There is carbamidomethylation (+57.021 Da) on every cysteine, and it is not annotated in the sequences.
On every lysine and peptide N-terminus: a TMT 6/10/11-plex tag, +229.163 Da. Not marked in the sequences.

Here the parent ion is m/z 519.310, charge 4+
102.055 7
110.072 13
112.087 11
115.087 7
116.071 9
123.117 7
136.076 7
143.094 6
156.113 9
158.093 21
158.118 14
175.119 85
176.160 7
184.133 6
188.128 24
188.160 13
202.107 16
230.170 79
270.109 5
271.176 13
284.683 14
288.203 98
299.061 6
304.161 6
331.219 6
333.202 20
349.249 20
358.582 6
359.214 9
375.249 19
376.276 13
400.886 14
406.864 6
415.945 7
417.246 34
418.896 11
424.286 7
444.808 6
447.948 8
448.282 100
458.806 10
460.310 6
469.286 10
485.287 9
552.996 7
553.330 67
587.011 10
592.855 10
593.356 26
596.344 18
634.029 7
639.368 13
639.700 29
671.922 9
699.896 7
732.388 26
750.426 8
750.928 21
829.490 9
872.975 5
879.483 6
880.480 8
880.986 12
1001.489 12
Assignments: 448.282 b6^3+ | 288.203 y2 | 175.119 y1 | 230.170 whole tag | 553.330 b9^3+ | 417.246 y3 | 732.388 y6 | 158.093 y1-NH3 | 596.344 b10^3+ | 271.176 y2-NH3 | 1001.489 y9 | 112.087 imm R-NH3 | 359.214 b1 | 829.490 b9^2+ | 671.922 b6^2+ | 102.055 imm E | 331.219 a1 | 358.582 b3^3+ | 270.109 int. PGD
Assignment: EKKPGDLSDELR
Certainty: confident, 98%
Calculated mass: 2073.2039 Da | Share of listed intensity explained: 55% | Source protein: Splicing factor 3B subunit 2 (Sf3b2, Q3UJB0) | Residues: 586-597 | Protein's organism: Mus musculus | Order not fixed by the main ion series: P4-D6, L7-D9

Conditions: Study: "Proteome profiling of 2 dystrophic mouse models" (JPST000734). Species of origin: Mus musculus. Experimental condition: strain: C57BL/6 background; material: tibialis anterior muscle; health: mixed: healthy and Duchenne muscular dystrophy models; time: 16 weeks of age; multiplexed genotypes: wild type, mdx, mdx52 (3 mice each); fraction: IEF fraction 65. Protein cleavage by trypsin. Instrument = Q Exactive; fragmentation = HCD.